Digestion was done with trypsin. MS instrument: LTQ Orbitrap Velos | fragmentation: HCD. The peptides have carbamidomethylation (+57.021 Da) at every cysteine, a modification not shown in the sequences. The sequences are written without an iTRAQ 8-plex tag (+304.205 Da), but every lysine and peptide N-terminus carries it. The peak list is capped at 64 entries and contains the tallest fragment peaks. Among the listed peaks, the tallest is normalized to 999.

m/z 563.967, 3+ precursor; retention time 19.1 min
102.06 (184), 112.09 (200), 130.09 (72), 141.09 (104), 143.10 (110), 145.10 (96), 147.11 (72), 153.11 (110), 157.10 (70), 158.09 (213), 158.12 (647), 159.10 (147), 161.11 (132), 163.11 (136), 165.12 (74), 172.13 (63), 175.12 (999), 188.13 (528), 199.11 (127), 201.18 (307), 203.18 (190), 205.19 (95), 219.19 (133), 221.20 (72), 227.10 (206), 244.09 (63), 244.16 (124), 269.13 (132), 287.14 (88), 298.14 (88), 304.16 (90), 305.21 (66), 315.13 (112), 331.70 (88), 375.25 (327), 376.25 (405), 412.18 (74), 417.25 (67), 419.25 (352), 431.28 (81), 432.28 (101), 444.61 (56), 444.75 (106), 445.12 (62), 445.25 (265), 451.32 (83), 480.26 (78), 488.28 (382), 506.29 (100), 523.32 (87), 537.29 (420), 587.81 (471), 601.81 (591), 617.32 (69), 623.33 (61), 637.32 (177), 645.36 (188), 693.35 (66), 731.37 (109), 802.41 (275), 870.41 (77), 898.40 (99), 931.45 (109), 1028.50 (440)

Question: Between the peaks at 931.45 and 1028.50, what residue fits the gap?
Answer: The residue matching the gap of 97.05 is proline (P), residue mass 97.05.

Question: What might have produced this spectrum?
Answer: {"NSRPEANEALER": "99%"}

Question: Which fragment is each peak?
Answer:
- 175.12: y1
- 601.81: b8 2+
- 1028.50: y9
- 537.29: b7 2+
- 488.28: y4
- 419.25: b1
- 802.41: y7
- 158.09: y1-NH3
- 227.10: internal PE
- 112.09: immonium R-NH3
- 645.36: b3-NH3
- 102.06: immonium E
- 637.32: b9 2+
- 199.11: internal PE-CO
- 315.13: internal EAN
- 931.45: y8
- 731.37: y6
- 444.75: b5 2+
- 506.29: b2
- 304.16: y2
- 298.14: internal PEA
- 331.70: b3 2+
- 287.14: y2-NH3
- 480.26: b6 2+
- 412.18: internal PEAN
- 617.32: y5
- 417.25: y3
- 305.21: intact tag
- 244.09: internal NE

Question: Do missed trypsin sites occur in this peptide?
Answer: The peptide contains none.

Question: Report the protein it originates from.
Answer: Chloride intracellular channel protein 4 (Clic4, Q9Z0W7, Rattus norvegicus), residues 131 to 142.

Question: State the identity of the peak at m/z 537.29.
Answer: mz=537.29; ion=b7 2+; description=the first 7 residues (NSRPEAN), charge 2+